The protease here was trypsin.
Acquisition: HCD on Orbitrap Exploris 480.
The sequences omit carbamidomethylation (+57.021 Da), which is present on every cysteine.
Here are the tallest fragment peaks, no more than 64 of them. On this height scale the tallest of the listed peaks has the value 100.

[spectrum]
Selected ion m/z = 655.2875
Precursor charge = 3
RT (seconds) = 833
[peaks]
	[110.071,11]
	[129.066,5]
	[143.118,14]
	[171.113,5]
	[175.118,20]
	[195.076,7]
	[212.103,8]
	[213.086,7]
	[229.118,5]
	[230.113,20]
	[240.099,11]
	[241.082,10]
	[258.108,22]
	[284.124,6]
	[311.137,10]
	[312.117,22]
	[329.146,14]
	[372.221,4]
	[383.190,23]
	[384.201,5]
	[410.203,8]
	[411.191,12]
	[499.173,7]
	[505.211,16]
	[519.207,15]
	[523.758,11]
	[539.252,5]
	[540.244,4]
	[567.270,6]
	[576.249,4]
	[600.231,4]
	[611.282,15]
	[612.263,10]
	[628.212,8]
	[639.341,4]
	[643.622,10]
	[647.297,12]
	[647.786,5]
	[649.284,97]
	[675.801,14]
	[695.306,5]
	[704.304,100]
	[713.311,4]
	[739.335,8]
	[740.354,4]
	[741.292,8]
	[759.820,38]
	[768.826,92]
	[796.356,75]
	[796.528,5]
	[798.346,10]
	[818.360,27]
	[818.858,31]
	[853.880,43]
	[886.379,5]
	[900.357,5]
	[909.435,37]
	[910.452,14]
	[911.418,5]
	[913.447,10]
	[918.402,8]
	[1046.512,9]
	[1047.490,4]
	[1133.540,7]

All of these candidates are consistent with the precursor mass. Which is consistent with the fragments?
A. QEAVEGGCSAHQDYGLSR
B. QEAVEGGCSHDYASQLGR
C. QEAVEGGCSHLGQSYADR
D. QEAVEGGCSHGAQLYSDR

Option C. Looking at matched b and y ions, we get 14 for A, 15 for B, 18 for C and 16 for D.

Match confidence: 99%
Fragment ions: 175.118 -> y1, 611.282 -> y5, 739.335 -> y6, 796.356 -> y7, 909.435 -> y8, 1046.512 -> y9, 523.758 -> y9^2+, 1133.540 -> y10, 567.270 -> y10^2+, 647.297 -> y11^2+, 675.801 -> y12^2+, 704.304 -> y13^2+, 768.826 -> y14^2+, 818.360 -> y15^2+, 853.880 -> y16^2+, 918.402 -> y17^2+, 258.108 -> b2, 329.146 -> b3, 695.306 -> y13-H2O^2+, 759.820 -> y14-H2O^2+, 240.099 -> b2-H2O, 241.082 -> b2-NH3, 311.137 -> b3-H2O, 312.117 -> b3-NH3, 410.203 -> b4-H2O, 411.191 -> b4-NH3, 539.252 -> b5-H2O, 900.357 -> b9-H2O, 519.207 -> b10-H2O^2+, 576.249 -> b11-NH3^2+, 886.379 -> b17-H2O^2+, 230.113 -> a2, 649.284 -> p-H2O^3+, 143.118 -> internal-AV-CO, 171.113 -> internal-AV, 229.118 -> internal-VE, 110.071 -> Imm-H, 818.858 -> y15^2+ 13C